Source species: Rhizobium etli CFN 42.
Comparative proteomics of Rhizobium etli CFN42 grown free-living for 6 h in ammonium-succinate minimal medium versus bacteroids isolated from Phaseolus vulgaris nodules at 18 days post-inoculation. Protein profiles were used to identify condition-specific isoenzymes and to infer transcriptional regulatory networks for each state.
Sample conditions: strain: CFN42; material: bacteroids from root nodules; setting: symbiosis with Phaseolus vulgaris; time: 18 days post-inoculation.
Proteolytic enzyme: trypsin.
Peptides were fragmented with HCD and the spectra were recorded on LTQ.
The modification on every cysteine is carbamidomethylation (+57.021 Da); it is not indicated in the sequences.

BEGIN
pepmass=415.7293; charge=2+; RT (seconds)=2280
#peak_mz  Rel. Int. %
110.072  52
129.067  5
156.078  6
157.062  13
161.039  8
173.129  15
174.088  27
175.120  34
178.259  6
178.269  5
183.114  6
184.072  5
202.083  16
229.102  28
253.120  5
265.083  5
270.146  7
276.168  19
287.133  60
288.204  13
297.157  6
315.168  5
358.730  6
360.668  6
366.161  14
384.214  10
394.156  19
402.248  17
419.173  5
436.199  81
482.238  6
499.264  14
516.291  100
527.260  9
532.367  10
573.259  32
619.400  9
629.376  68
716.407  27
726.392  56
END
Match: NSLNNLR
Probability correct: 0.99
Mods: none | Chemical formula: C33H59N13O12 | Precursor error: +4.1 ppm | Cleavages seen: 6 of 6 | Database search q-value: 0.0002 | Protein's organism: Rhizobium etli | Precursor neutral mass: 829.444 Da | Order not shown by the fragments: none
Peak identities: a2 174.088 | y1 175.120 | b2-H2O 184.072 | b2 202.083 | y2 288.204 | b3-H2O 297.157 | b3 315.168 | y3 402.248 | y4-NH3 499.264 | y4 516.291 | y5 629.376 | y6 716.407